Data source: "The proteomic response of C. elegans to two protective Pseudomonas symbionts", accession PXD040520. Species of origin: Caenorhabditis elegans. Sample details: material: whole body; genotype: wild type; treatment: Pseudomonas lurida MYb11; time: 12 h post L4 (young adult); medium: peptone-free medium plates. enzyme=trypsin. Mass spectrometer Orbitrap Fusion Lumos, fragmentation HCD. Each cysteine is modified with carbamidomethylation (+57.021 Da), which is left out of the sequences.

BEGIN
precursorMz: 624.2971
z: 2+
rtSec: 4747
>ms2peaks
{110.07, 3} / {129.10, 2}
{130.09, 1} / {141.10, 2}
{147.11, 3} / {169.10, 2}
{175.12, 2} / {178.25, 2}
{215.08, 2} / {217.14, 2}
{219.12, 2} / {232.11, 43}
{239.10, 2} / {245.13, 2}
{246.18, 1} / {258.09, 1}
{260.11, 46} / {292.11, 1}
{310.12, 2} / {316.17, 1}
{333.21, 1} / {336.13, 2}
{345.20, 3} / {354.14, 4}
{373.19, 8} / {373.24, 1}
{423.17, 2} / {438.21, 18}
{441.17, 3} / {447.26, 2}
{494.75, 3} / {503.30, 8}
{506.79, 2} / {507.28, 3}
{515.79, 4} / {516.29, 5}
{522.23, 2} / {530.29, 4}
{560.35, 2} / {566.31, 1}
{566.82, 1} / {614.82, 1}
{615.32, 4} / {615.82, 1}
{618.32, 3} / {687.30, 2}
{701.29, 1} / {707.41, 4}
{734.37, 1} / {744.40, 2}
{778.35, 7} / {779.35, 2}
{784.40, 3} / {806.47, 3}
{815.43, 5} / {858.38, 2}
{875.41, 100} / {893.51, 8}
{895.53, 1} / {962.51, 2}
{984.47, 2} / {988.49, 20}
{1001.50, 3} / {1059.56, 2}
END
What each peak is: y1 at 175.12; y4 at 503.30; y5 at 618.32; y6 at 778.35; y7 at 875.41; y7^2 at 438.21; y8 at 988.49; y8^2 at 494.75; b2 at 260.11; b3 at 373.19; y7-NH3 at 858.38; a2 at 232.11; a3 at 345.20; int. PC at 258.09; int. PCDTNI at 701.29
Leading candidate: CVIPCDTNIR
Confidence: 0.99
PTMs: only the fixed ones
Formula: C50H86N16O17S2
Precursor mass error: -0.1 ppm
Intensity explained: 70%
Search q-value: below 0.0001
Source protein: Cytochrome c oxidase subunit 2 (ctc-2, P24894)
Location: 145-154